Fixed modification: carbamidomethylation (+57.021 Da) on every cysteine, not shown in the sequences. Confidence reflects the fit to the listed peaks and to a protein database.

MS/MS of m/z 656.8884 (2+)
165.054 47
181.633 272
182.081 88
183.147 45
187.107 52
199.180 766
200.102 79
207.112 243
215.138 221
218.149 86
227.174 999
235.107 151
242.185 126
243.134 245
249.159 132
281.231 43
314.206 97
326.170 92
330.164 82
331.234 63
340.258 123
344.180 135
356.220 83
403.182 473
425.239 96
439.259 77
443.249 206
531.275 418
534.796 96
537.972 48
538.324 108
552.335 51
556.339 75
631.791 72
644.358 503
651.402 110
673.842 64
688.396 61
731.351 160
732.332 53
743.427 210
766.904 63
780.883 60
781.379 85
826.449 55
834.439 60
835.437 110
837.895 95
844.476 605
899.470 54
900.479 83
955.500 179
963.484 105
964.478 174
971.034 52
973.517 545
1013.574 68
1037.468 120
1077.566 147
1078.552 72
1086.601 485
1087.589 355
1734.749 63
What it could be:
* ILIETVIKPSAE - 99%
Calculated monoisotopic mass: 1311.7650 Da
Bonds covered: 7 of 11
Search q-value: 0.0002
Protein match: V-type proton ATPase subunit G (VMA10, P48836)
Position in protein: 97-108
Neutral mass: 1311.762 Da
Peak annotations:
m/z 199.180: a(2)
m/z 215.138: internal IE-CO
m/z 227.174: b(2)
m/z 242.185: internal IK
m/z 243.134: internal IE
m/z 314.206: internal TVI
m/z 326.170: internal IET-H2O
m/z 330.164: internal ETV
m/z 340.258: b(3)
m/z 344.180: internal IET
m/z 356.220: internal LIE
m/z 403.182: y(4)
m/z 443.249: internal IETV
m/z 531.275: y(5)
m/z 534.796: y(10)-H2O²⁺
m/z 552.335: b(5)-H2O
m/z 644.358: y(6)
m/z 651.402: b(6)-H2O
m/z 743.427: y(7)
m/z 844.476: y(8)
m/z 955.500: y(9)-H2O
m/z 973.517: y(9)
m/z 1086.601: y(10)

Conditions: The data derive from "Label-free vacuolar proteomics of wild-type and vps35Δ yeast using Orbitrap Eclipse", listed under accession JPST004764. The specimen is from Saccharomyces cerevisiae. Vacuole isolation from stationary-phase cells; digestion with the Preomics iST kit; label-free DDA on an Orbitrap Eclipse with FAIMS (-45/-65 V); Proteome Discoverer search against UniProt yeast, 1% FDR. Sample conditions: strain: BY4741; material: isolated vacuoles; genotype: wild type; time: stationary phase. The peptides come from proteins digested with trypsin. For these measurements the instrument was Orbitrap Eclipse and fragmentation was done by HCD.